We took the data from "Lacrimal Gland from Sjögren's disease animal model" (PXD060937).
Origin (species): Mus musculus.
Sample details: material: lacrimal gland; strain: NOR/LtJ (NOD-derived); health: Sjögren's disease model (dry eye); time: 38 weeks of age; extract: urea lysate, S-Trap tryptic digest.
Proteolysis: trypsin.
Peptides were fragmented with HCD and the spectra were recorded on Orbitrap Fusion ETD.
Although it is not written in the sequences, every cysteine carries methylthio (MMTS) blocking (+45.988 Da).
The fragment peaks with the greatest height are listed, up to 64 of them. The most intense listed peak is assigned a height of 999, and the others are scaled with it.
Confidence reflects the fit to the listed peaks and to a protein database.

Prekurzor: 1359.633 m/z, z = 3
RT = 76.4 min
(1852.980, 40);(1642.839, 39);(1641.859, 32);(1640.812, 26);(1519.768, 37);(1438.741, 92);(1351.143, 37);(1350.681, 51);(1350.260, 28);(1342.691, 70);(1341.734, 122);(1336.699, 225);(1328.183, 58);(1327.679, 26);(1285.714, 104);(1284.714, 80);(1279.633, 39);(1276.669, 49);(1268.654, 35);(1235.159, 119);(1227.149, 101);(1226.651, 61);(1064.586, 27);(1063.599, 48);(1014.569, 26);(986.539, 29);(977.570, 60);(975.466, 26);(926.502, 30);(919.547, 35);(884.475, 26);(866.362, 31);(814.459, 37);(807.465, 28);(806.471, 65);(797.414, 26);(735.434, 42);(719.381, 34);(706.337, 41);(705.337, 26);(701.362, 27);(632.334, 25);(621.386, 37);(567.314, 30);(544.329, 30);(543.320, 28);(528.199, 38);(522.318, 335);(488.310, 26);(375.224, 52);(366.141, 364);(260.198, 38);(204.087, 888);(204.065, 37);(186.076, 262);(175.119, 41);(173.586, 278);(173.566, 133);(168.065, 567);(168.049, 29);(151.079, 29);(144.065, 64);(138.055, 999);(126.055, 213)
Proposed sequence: LGLSFNSITVMENGSLANVPHLR, glycosylated (about 1607 Da of glycan, composition uncertain), taking the precursor as the M+1 isotope peak [90%]
Precursor neutral mass: 4075.877 Da
Fragment matches: 138.055 = oxonium HexNAc fragment, 144.065 = oxonium HexNAc fragment, 168.065 = oxonium HexNAc-2H2O, 175.119 = y1, 186.076 = oxonium HexNAc-H2O, 204.087 = oxonium HexNAc, 366.141 = oxonium HexHexNAc, 522.318 = y4, 528.199 = oxonium Hex2HexNAc, 621.386 = y5, 632.334 = b6, 701.362 = b7-H2O, 719.381 = b7, 735.434 = y6, 806.471 = y7, 814.459 = b8-H2O, 919.547 = y8, 1014.569 = b10-H2O, 1063.599 = y10, 1235.159 = Y0++, 1336.699 = Y1++, 1519.768 = y14-NH3